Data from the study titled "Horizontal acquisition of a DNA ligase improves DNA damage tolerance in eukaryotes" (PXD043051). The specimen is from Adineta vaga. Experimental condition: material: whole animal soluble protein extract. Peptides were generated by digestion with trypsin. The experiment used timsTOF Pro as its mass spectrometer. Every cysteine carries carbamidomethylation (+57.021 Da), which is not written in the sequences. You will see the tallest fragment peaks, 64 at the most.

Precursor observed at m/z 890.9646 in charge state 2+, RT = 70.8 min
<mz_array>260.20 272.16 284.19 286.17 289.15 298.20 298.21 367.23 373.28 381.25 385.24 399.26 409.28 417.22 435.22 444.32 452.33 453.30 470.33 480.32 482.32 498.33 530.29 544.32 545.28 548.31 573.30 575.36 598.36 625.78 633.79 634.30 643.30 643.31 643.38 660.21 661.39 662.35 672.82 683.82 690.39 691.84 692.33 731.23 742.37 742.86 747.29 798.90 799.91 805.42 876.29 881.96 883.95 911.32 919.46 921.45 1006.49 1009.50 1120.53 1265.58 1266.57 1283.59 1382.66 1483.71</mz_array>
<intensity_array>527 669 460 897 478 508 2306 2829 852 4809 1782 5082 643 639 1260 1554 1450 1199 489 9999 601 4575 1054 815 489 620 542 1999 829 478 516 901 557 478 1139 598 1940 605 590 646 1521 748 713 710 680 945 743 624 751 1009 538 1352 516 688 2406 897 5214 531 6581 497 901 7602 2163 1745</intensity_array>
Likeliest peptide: ALITVYNSNDDMALIK, 99%
PTMs: none
Theoretical neutral mass: 1779.9077 Da
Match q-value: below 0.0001
Order taken from the database: A1-L2, I15-K16
Matched peaks: b5-H2O = 480.32; y11 = 1283.59; y10 = 1120.53; y9 = 1006.49; b4 = 399.26; b4-H2O = 381.25; b5 = 498.33; y8 = 919.46; b3 = 298.21; y12 = 1382.66; y5 = 575.36; b6 = 661.39; y13 = 1483.71; y4 = 444.32; y6 = 690.39; precursor-H2O++ = 881.96; b6-H2O = 643.38; y7 = 805.42; y11-NH3 = 1266.57; y3 = 373.28; y12++ = 691.84; y13++ = 742.37; y14++ = 798.90; y2 = 260.20; y11-NH3++ = 633.79; y11-H2O = 1265.58; a5 = 470.33